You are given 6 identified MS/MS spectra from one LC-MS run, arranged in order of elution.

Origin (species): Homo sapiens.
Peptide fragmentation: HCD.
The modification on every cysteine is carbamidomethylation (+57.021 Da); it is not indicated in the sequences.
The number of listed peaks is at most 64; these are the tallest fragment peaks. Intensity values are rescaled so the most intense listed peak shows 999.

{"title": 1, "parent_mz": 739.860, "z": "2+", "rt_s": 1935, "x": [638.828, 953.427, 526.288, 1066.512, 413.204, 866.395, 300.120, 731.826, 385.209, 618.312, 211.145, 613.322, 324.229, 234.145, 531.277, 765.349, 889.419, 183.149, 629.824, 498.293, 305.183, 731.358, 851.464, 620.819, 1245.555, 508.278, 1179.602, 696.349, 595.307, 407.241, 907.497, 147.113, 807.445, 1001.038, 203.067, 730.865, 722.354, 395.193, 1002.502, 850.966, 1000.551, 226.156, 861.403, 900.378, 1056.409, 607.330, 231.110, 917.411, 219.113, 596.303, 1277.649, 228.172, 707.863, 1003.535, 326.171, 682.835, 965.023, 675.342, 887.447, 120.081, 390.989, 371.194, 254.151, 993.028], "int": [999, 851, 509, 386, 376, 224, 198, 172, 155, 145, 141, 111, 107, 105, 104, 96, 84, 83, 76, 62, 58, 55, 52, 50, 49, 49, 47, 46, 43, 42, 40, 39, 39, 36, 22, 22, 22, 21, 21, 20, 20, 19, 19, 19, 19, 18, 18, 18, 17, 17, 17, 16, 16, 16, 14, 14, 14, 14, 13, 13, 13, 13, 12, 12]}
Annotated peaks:
147.113 → y1
183.149 → internal PL-28
203.067 → b2
211.145 → internal PL
234.145 → y2
300.120 → b3
305.183 → y3
324.229 → internal PLL
326.171 → internal DPL
385.209 → a4
395.193 → b4-18
413.204 → b4
498.293 → a5
508.278 → b5-18
526.288 → b5
531.277 → y5
595.307 → b6-18
613.322 → b6
618.312 → y6
629.824 → y12-18^2+
638.828 → y12^2+
707.863 → prec-64^2+
765.349 → y7
861.403 → b8
866.395 → y8
953.427 → y9
1066.512 → y10
1179.602 → y11
Assignment: SDPLLSTM(ox)SPEASK (prob. 99%)
Calculated mass: 1477.6970 Da | Backbone bonds with an ion: 11 of 13 | Species: Homo sapiens

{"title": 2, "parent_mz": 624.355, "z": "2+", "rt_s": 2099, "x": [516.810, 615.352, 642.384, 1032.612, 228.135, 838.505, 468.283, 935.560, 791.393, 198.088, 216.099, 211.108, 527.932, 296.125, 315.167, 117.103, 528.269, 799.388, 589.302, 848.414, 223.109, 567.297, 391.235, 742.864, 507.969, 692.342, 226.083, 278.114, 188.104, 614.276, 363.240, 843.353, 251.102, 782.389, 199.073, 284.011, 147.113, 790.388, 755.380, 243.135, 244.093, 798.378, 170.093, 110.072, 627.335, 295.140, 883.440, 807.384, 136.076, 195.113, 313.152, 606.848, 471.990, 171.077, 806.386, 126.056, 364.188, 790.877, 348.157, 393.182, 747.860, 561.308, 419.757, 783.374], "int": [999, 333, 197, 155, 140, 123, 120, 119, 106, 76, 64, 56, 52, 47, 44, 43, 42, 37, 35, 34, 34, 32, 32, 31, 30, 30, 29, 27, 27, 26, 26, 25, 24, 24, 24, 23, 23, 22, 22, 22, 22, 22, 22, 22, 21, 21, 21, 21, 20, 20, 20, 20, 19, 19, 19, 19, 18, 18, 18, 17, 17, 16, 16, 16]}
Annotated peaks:
147.113 → y1
188.104 → a2
195.113 → internal PP
198.088 → b2-18
199.073 → b2-17
216.099 → b2
295.140 → b3-18
296.125 → b3-17
313.152 → b3
391.235 → internal PPPV
393.182 → b4-17
419.757 → y8^2+
468.283 → y9^2+
516.810 → y10^2+
589.302 → b6-17
615.352 → prec-18^2+
642.384 → y6
838.505 → y8
935.560 → y9
1032.612 → y10
Assignment: QSPPPVPGEVLK (prob. 90%)
Calculated mass: 1246.6921 Da | Backbone bonds with an ion: 5 of 11 | Species: Homo sapiens

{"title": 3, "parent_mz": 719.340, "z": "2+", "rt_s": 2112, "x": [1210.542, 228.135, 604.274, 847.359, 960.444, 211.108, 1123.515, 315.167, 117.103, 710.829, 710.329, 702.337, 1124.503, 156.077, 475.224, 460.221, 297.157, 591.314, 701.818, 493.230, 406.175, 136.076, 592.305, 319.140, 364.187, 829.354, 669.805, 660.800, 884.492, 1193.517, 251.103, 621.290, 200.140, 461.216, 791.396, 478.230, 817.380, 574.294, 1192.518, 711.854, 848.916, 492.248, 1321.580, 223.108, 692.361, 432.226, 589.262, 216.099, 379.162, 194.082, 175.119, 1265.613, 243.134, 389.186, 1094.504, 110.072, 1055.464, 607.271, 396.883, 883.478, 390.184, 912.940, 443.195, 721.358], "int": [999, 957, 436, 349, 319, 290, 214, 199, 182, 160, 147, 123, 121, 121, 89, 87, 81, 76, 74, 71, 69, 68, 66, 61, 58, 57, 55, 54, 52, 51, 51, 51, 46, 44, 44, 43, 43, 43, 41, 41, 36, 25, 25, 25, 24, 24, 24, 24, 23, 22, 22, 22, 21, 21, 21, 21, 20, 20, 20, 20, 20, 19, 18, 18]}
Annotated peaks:
110.072 → imm. H
136.076 → imm. Y
156.077 → y1
200.140 → a2
211.108 → b2-17
216.099 → internal QS
223.108 → internal SY-28
228.135 → b2
243.134 → internal LE
251.103 → internal SY
297.157 → b3-18
315.167 → b3
319.140 → y2
364.187 → internal SYL
379.162 → internal QSY
406.175 → y3
460.221 → b4-18
478.230 → b4
492.248 → internal QSYL
493.230 → internal SYLE
574.294 → b5-17
591.314 → b5
604.274 → y5
660.800 → y11-18^2+
669.805 → y11^2+
710.329 → prec-18^2+
710.829 → prec-17^2+
817.380 → b7-17
829.354 → y7-18
847.359 → y7
960.444 → y8
1123.515 → y9
1193.517 → y10-17
1210.542 → y10
1321.580 → y11-17
Assignment: VQSYLENPTSYH (prob. 99%)
Calculated mass: 1436.6572 Da | Backbone bonds with an ion: 9 of 11 | Species: Homo sapiens

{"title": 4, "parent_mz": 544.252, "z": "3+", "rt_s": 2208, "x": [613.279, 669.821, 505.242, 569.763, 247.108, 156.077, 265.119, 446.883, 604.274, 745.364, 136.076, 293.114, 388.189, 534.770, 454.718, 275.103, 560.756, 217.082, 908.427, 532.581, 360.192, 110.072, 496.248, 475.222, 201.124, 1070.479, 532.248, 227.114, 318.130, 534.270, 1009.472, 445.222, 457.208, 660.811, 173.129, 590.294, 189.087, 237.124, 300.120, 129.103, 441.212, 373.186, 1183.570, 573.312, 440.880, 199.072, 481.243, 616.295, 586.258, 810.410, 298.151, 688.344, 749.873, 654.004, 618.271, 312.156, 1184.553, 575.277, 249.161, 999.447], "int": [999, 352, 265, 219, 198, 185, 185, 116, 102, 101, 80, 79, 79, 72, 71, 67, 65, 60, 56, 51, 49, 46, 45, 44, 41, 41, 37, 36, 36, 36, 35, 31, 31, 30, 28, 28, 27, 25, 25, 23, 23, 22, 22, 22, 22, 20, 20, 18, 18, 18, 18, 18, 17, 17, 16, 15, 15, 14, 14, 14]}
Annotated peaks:
110.072 → imm. H
136.076 → imm. Y
156.077 → y1
173.129 → internal LS-28
189.087 → internal SE-28
199.072 → internal SE-18
201.124 → internal LS
217.082 → internal SE
227.114 → y2
265.119 → a2
275.103 → b2-18
293.114 → b2
298.151 → y3
300.120 → internal SET-18
318.130 → internal SET
373.186 → y7^2+
388.189 → b3-18
445.222 → y4
446.883 → y12^3+
454.718 → y8^2+
475.222 → b4-18
505.242 → y9^2+
560.756 → y10-18^2+
569.763 → y10^2+
573.312 → y5
604.274 → y11-18^2+
613.279 → y11^2+
660.811 → y12-18^2+
669.821 → y12^2+
688.344 → y6
745.364 → y7
908.427 → y8
1009.472 → y9
Assignment: EYLSETYGN(deam)KFAAH (prob. 99%)
Calculated mass: 1629.7311 Da | Backbone bonds with an ion: 12 of 13 | Species: Homo sapiens

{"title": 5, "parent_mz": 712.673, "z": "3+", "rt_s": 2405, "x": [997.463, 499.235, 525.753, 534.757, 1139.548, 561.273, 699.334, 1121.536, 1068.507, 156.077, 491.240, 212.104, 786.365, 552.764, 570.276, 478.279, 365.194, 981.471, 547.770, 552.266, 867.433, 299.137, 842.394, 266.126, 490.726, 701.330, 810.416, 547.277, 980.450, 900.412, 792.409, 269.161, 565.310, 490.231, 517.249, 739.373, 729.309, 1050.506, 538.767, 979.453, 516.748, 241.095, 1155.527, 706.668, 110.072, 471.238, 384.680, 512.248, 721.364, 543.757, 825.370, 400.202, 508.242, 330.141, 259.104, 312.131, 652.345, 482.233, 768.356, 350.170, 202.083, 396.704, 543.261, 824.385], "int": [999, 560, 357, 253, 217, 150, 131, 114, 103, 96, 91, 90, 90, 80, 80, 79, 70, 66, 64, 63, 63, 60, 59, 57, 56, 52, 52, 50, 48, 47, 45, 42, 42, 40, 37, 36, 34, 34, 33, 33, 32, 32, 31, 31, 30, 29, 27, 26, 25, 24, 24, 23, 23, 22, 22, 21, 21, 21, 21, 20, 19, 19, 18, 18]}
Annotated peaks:
110.072 → imm. H
156.077 → y1
202.083 → internal NS
212.104 → internal PN
241.095 → internal GNS-18
259.104 → internal GNS
266.126 → b3
269.161 → y2
299.137 → internal PNS
330.141 → internal SAGN
350.170 → y6^2+
365.194 → b4
384.680 → y7-18^2+
396.704 → b9-18^2+
400.202 → y3
471.238 → y4
478.279 → b5
482.233 → b11-18^2+
490.231 → y9-18^2+
490.726 → y9-17^2+
491.240 → b11^2+
499.235 → y9^2+
525.753 → b12-18^2+
534.757 → b12^2+
561.273 → b13-18^2+
565.310 → b6
570.276 → b13^2+
652.345 → b7
699.334 → y6
706.668 → prec-18^3+
721.364 → b8-18
739.373 → b8
768.356 → y7-18
786.365 → y7
792.409 → b9-18
810.416 → b9
824.385 → b18-18^2+
867.433 → b10
900.412 → y8
979.453 → y9-18
981.471 → b11
997.463 → y9
1050.506 → b12-18
1068.507 → b12
1121.536 → b13-18
1139.548 → b13
1155.527 → y11
Assignment: AGHVLSSSAGNSAPNSPMAMLH (prob. 99%)
Calculated mass: 2134.9888 Da | Backbone bonds with an ion: 18 of 21 | Species: Homo sapiens

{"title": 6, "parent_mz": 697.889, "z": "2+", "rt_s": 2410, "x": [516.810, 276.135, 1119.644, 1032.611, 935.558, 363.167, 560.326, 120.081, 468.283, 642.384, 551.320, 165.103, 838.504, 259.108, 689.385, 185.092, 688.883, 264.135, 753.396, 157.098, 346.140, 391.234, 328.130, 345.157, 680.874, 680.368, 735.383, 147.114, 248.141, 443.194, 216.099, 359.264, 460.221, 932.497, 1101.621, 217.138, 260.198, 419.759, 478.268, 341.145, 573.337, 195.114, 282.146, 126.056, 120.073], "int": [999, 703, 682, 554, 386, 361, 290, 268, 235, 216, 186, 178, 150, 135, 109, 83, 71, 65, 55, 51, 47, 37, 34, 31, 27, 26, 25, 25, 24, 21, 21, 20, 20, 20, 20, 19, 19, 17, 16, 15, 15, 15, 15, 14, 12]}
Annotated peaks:
120.081 → imm. F
147.114 → y1
157.098 → internal SP-28
185.092 → internal SP
195.114 → internal PP
216.099 → internal QS
248.141 → a2
259.108 → b2-17
260.198 → y2
264.135 → internal SPP-18
276.135 → b2
282.146 → internal SPP
345.157 → b3-18
346.140 → b3-17
359.264 → y3
363.167 → b3
391.234 → internal PPPV
419.759 → y8^2+
443.194 → b4-17
460.221 → b4
468.283 → y9^2+
516.810 → y10^2+
551.320 → y11-18^2+
560.326 → y11^2+
642.384 → y6
688.883 → prec-18^2+
689.385 → prec-18^2+ isotope
735.383 → b7-18
753.396 → b7
838.504 → y8
935.558 → y9
1032.611 → y10
1119.644 → y11
Assignment: FQSPPPVPGEVLK (prob. 99%)
Calculated mass: 1393.7606 Da | Backbone bonds with an ion: 8 of 12 | Species: Homo sapiens